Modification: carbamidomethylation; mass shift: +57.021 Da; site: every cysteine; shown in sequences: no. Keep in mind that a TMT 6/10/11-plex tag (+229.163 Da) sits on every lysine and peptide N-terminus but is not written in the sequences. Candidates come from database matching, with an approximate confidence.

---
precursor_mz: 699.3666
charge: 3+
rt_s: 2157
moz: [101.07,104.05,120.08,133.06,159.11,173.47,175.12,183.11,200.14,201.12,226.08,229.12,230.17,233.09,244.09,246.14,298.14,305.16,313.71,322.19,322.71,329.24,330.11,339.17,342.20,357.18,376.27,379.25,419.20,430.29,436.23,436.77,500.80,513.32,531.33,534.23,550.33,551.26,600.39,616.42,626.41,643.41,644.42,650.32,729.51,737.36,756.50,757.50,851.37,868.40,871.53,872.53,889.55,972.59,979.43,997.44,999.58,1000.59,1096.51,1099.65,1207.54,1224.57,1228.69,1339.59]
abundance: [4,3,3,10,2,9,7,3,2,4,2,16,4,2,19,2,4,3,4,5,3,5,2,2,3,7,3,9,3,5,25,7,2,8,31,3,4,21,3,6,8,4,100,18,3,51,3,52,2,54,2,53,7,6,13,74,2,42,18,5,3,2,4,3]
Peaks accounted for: 175.12 y1 +R | 322.19 y2 +F | 436.23 y3 +N | 551.26 y4 +D | 650.32 y5 +V | 737.36 y6 +S | 868.40 y7 +M | 997.44 y8 +E | 1096.51 y9 +V | 1224.57 y10 +Q | 1339.59 y11 +D | 329.24 b1 +V | 430.29 b2 +T | 531.33 b3 +T | 644.42 b4 +L | 757.50 b5 +L | 872.53 b6 +D | 1000.59 b7 +Q | 1099.65 b8 +V | 1228.69 b9 +E | 305.16 y2-NH3 | 419.20 y3-NH3 | 534.23 y4-NH3 | 851.37 y7-NH3 | 979.43 y8-H2O | 1207.54 y10-NH3 | 513.32 b3-H2O | 626.41 b4-H2O | 616.42 a4 | 729.51 a5 | 972.59 a7 | 201.12 LD-CO internal | 229.12 LD internal | 244.09 DQ internal | 342.20 LLD internal | 357.18 LDQ internal | 101.07 imm Q | 104.05 imm M | 120.08 imm F | 230.17 intact tag
Suggested sequence: VTTLLDQVEMSVDNFR - firm
Chemical formula: C88[13C]4H151N22[15N]O30S
Explained intensity: 88%
Bonds covered: 15 of 15
Protein: Putative cell fusion protein (CTHT_0014600, G0S1S1)
Residues: 1349-1364
Organism: Chaetomium thermophilum
Measured neutral mass: 2095.078 Da
Order not fixed by the main ion series: none

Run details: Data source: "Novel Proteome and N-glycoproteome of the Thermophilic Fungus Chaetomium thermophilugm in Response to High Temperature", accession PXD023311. The sample material stems from Thermochaetoides thermophila. The sample: strain: CGMCC 3.17990; material: mycelium; medium: CCM medium; time: 3 days growth; temperature: 30, 50 and 55 °C mixed in one TMT set; fraction: 5. Enzyme: trypsin. MS/MS on Q Exactive Plus, fragmentation by HCD.